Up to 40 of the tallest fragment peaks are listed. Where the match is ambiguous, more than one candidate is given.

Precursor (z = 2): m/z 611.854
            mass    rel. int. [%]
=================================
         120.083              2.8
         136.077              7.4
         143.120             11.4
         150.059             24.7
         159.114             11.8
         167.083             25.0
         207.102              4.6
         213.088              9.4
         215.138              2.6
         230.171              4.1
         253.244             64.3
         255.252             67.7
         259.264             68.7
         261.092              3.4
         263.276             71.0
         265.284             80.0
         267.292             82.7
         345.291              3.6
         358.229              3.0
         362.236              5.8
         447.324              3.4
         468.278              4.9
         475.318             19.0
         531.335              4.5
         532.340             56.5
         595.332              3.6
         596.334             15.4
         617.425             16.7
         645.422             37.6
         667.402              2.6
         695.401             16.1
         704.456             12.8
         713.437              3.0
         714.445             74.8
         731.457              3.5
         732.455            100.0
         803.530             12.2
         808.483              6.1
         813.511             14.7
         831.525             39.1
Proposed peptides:
1) (tmtpro)-GLGISVLEM (confidence 0.99)
Modifications: a TMTpro tag on the N-terminus; Calculated mass: 1221.6964 Da; Bond coverage: 7 of 8; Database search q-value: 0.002; Source protein: Phosphoserine aminotransferase (Psat1, A0A8C2QFJ2); Protein's organism: Cricetulus griseus; Specificity: one end was not made by the enzyme; Residues the ladder does not order: L7-E8
Labelled peaks:
ion	m/z
y1	150.059
b1	362.236
b2	475.318
b3	532.340
b4	645.422
b5	732.455
b6	831.525
y2-H2O	261.092
b5-H2O	714.445
b6-H2O	813.511
a2	447.324
a4	617.425
a5	704.456
a6	803.530

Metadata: This sample is of Cricetulus griseus origin. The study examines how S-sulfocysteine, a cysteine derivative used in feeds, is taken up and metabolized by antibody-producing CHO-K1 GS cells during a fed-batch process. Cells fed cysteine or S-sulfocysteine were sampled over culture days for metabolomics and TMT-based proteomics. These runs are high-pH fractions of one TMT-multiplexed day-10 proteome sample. Conditions of this sample: run type: fraction series; strain: CHO-K1 GS; material: cells; extract: tryptic peptides, high pH reversed-phase fraction; fraction: fraction 3. Protein cleavage by trypsin. Acquisition was done on timsTOF Pro.